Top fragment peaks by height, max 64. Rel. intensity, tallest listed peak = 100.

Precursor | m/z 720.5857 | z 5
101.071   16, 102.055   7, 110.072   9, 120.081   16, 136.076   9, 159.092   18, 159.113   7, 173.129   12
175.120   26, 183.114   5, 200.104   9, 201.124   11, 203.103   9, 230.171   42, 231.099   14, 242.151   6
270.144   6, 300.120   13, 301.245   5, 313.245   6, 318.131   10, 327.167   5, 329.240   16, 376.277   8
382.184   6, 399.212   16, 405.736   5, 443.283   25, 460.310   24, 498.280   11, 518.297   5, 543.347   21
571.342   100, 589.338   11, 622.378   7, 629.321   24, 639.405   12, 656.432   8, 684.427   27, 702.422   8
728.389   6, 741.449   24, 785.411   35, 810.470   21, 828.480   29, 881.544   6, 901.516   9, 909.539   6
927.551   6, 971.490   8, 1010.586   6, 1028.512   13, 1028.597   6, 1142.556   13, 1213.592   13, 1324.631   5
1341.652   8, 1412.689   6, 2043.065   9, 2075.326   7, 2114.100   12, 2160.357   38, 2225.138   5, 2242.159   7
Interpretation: (+229.16)-VNQIGSVTESLQAC(+57.02)K(+229.16)LAQANGWGVMVSHR (confident)
Mods: a TMT 6/10/11-plex tag on the N-terminus, carbamidomethylation on C14 and a TMT 6/10/11-plex tag on K15 | Theoretical neutral mass: 3597.8914 Da | Error: +0.2 ppm | Matched intensity: 81% | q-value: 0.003 | From protein: Alpha-enolase (ENO1, P06733) | Residues: 344-372 | Species: Homo sapiens | Measured neutral mass: 3597.892 Da | Stretches of unproven order: E9-L11, C14-L16, S27-H28
Peak assignments:
- 571.342: b(3)
- 230.171: tag ion
- 785.411: y(7)
- 828.480: b(6)
- 684.427: b(4)
- 175.120: y(1)
- 443.283: b(2)
- 741.449: b(5)
- 629.321: y(5)
- 543.347: a(3)
- 810.470: b(6)-H2O
- 159.092: immonium W
- 399.212: y(3)
- 329.240: b(1)
- 101.071: immonium Q
- 231.099: internal-TE
- 1213.592: y(11)
- 300.120: internal-TES-H2O
- 1028.512: y(9)
- 1142.556: y(10)
- 2114.100: y(17)
- 173.129: internal-VT-CO
- 201.124: internal-VT
- 498.280: y(4)
- 589.338: internal-AC(+57.02)K(+229.16)
- 318.131: internal-TES
- 200.104: internal-QA
- 110.072: immonium H
- 2043.065: y(16)
- 203.103: internal-TE-CO
- 971.490: y(8)
- 656.432: a(4)
- 1341.652: y(12)
- 702.422: internal-AC(+57.02)K(+229.16)L
- 2242.159: y(18)
- 102.055: immonium E
- 1010.586: b(8)-H2O
- 1028.597: b(8)
- 1412.689: y(13)
- 909.539: b(7)-H2O
- 927.551: b(7)
- 382.184: y(3)-NH3
- 242.151: internal-QI
- 728.389: y(6)
- 2225.138: y(18)-NH3
- 183.114: internal-VT-H2O
- 1324.631: y(12)-NH3
- 301.245: a(1)
- 518.297: internal-C(+57.02)K(+229.16)

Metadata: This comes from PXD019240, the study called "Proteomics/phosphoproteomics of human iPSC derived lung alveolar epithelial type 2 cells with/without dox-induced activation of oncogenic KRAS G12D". Sampled organism(s): Homo sapiens. Experimental condition: strain: iPSC line with NKX2-1 GFP and SFTPC tdTomato reporters; material: iPSC-derived alveolar epithelial type 2 cells; genotype: doxycycline-inducible KRAS G12D in AAVS1; extract: whole proteome; tmt mix: doxycycline vs vehicle. Digestion enzyme: trypsin. MS instrument: Q Exactive HF-X. The peak lists were processed by MaxQuant, which moves fragments of known charge to their 1+ m/z.